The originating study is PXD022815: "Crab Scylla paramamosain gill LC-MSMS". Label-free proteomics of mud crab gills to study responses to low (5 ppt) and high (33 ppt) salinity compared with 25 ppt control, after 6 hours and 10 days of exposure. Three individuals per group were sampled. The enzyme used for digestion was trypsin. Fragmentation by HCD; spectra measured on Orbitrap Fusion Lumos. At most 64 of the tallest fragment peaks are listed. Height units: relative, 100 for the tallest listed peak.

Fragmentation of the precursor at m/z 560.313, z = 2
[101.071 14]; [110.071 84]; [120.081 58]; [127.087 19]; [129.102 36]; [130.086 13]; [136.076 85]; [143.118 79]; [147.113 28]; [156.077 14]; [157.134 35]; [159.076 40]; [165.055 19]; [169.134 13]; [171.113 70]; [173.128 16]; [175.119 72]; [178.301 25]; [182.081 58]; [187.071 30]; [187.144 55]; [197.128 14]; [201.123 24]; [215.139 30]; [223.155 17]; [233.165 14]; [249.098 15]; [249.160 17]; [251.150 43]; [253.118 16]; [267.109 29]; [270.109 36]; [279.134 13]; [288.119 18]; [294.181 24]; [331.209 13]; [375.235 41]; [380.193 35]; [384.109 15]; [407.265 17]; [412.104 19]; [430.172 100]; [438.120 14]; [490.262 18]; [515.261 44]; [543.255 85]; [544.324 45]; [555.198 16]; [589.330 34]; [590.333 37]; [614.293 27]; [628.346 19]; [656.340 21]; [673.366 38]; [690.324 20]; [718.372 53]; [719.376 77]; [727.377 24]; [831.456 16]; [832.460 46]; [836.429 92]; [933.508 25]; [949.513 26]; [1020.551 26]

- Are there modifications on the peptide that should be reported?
  No, nothing to report.

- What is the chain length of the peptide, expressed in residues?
  The peptide is 9 residues long.

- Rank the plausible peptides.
  #1 VAIYEHLFK [almost certain, 99%]

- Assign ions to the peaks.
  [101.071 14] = unknown; [110.071 84] = immonium H; [120.081 58] = immonium F; [127.087 19] = unknown; [129.102 36] = y1-H2O; [130.086 13] = y1-NH3; [136.076 85] = immonium Y; [143.118 79] = a2; [147.113 28] = y1; [156.077 14] = unknown; [157.134 35] = unknown; [159.076 40] = unknown; [165.055 19] = unknown; [169.134 13] = unknown; [171.113 70] = b2; [173.128 16] = unknown; [175.119 72] = unknown; [178.301 25] = unknown; [182.081 58] = unknown; [187.071 30] = unknown; [187.144 55] = unknown; [197.128 14] = unknown; [201.123 24] = unknown; [215.139 30] = unknown; [223.155 17] = unknown; [233.165 14] = unknown; [249.098 15] = unknown; [249.160 17] = unknown; [251.150 43] = unknown; [253.118 16] = unknown; [267.109 29] = unknown; [270.109 36] = unknown; [279.134 13] = unknown; [288.119 18] = unknown; [294.181 24] = y2; [331.209 13] = unknown; [375.235 41] = unknown; [380.193 35] = int EHL; [384.109 15] = unknown; [407.265 17] = y3; [412.104 19] = unknown; [430.172 100] = int YEH; [438.120 14] = unknown; [490.262 18] = unknown; [515.261 44] = unknown; [543.255 85] = int IYEH; [544.324 45] = y4; [555.198 16] = unknown; [589.330 34] = unknown; [590.333 37] = unknown; [614.293 27] = unknown; [628.346 19] = unknown; [656.340 21] = y5-NH3; [673.366 38] = y5; [690.324 20] = unknown; [718.372 53] = unknown; [719.376 77] = unknown; [727.377 24] = unknown; [831.456 16] = unknown; [832.460 46] = unknown; [836.429 92] = y6; [933.508 25] = unknown; [949.513 26] = y7; [1020.551 26] = y8

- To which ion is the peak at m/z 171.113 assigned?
  The ion b2 gives the peak at m/z 171.113; it corresponds to the first 2 residues (VA), charge 1+.

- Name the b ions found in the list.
  b2.

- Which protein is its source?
  Plectin/eS10 N-terminal domain-containing protein (O3P69_016606, A0AAW0SY20), residues 9 to 17.